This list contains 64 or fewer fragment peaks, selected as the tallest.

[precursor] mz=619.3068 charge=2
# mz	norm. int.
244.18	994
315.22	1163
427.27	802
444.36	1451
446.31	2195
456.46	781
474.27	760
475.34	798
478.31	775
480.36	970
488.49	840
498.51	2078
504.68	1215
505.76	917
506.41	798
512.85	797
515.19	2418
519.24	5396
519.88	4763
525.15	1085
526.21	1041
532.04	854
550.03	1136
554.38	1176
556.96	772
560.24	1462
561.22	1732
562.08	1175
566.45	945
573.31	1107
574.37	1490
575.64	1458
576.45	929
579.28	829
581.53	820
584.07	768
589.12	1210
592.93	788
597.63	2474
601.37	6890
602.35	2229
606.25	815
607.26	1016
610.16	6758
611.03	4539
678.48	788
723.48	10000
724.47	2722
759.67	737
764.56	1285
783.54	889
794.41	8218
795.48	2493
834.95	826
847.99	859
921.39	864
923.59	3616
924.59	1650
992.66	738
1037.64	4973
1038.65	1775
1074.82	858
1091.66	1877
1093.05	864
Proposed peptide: SLNEAYNEAVK (confident)
PTMs: none
Theoretical neutral mass: 1236.5986 Da
Cleavages seen: 9 of 10
Fragment annotation:
315.22: b3
427.27: b4-17
444.36: b4
446.31: y4
515.19: b5
519.24: y9(2+)
560.24: y5
610.16: parent-18(2+)
678.48: b6
723.48: y6
724.47: y6 isotope
794.41: y7
795.48: y7 isotope
921.39: b8
923.59: y8
924.59: y8 isotope
992.66: b9
1037.64: y9
1038.65: y9 isotope
1091.66: b10

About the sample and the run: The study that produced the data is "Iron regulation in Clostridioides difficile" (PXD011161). The sample under study is from Clostridioides difficile 050-P50-2011. The digest was prepared with trypsin. Instrument and fragmentation method: LTQ Orbitrap Elite, CID. Low-resolution MS/MS; allow 0.5 m/z on fragment masses.